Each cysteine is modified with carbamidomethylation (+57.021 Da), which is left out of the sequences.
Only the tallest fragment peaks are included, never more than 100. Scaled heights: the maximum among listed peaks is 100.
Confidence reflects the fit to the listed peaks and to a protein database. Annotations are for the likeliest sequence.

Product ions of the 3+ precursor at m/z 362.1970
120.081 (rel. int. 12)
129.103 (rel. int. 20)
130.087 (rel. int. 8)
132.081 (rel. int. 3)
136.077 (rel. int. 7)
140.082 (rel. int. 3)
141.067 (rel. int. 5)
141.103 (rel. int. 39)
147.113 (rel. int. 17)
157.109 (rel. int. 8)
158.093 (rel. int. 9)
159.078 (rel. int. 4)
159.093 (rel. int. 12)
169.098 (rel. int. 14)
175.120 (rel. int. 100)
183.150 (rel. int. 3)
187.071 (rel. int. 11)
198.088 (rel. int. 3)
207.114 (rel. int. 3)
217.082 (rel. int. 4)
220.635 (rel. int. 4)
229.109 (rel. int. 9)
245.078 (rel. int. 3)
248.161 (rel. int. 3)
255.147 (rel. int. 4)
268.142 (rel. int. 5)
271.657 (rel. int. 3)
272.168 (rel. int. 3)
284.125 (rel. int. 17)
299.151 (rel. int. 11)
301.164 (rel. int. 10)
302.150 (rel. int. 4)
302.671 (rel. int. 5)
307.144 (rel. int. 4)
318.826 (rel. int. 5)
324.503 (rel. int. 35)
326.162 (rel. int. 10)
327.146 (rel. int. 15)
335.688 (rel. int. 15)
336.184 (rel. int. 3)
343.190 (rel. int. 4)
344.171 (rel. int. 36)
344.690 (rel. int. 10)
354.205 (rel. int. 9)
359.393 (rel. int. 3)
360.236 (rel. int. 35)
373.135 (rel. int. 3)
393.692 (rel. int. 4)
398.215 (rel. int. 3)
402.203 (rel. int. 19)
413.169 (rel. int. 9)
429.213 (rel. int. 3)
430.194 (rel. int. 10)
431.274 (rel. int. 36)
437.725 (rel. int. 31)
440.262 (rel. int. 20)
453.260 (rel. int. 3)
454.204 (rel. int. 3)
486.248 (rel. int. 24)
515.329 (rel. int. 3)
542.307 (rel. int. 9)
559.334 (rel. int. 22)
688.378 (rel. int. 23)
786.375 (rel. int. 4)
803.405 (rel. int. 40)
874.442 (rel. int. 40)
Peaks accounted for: y1 +R (175.120); y3 +GK (360.236); y4 +A (431.274); y5 +Q (559.334); y6 +E (688.378); y6++ (344.690); y7 +D (803.405); y7++ (402.203); y8 +A (874.442); y8++ (437.725); y9++ +P (486.248); y9+++ (324.503); y1-H2O (157.109); y1-NH3 (158.093); y5-NH3 (542.307); y5-NH3++ (271.657); y6-H2O++ (335.688); y7-NH3 (786.375); y7-NH3++ (393.692); y8-NH3++ (429.213); a2 (183.150); internal PA-CO (141.103); internal AD-CO (159.078); internal PA (169.098); internal AD (187.071); internal DE-CO (217.082); internal DE (245.078); internal PAD (284.125); internal DEQ (373.135); internal PADE (413.169)
First choice: LPADEQAGKR (99%)
Mods: none; Theoretical neutral mass: 1083.5673 Da; Intensity explained: 67%; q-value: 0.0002; Neutral mass: 1083.569 Da; Stretches of unproven order: G8-K9

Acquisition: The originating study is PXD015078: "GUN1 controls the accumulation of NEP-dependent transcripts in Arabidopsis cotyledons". The sample was prepared from Arabidopsis thaliana. Recorded for this sample: strain: Col-0; genotype: wild type; material: seedlings (cotyledons); treatment: none (no lincomycin); time: 6 days after sowing; extract: soluble protein fraction. The digesting enzyme was trypsin. Instrument | Q Exactive.